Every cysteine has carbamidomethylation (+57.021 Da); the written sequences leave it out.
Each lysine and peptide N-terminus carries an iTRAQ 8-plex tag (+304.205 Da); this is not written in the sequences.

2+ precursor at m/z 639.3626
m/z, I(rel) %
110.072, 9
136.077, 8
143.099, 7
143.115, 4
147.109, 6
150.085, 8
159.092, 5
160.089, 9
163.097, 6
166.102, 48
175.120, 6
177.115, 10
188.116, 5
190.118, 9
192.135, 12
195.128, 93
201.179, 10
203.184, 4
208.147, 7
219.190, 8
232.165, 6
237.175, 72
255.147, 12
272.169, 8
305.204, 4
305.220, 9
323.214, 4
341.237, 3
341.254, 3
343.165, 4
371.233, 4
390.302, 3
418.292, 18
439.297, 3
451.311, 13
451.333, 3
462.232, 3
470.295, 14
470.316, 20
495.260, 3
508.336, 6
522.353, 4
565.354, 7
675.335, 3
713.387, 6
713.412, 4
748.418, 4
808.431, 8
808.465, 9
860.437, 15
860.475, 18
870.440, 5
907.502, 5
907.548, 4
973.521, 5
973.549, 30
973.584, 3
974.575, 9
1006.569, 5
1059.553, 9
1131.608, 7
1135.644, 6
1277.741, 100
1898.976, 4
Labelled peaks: 175.120 y1 +R, 272.169 y2 +P, 371.233 y3 +V, 470.316 y4 +V, 713.387 y7 +AGD, 860.475 y8 +F, 418.292 b1 +I, 565.354 b2 +F, 808.465 b5 +AGD, 907.502 b6 +V, 1006.569 b7 +V, 255.147 y2-NH3, 390.302 a1, 1277.741 parent
Candidates:
1. IFAGDVVPR	90%
Modifications: only the fixed ones; Formula: C52[13C]7H96N15[15N]O15; Share of listed intensity explained: 29%; Measured neutral mass: 1276.711 Da; Stretches of unproven order: A3-D5

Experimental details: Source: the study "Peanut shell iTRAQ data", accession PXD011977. The sample comes from Arachis hypogaea. Recorded for this sample: run type: fraction series; material: shell; extract: high-pH reversed-phase peptide fraction; itraq channels: mixed treatment conditions. Digested with trypsin. Source instrument: TripleTOF 5600.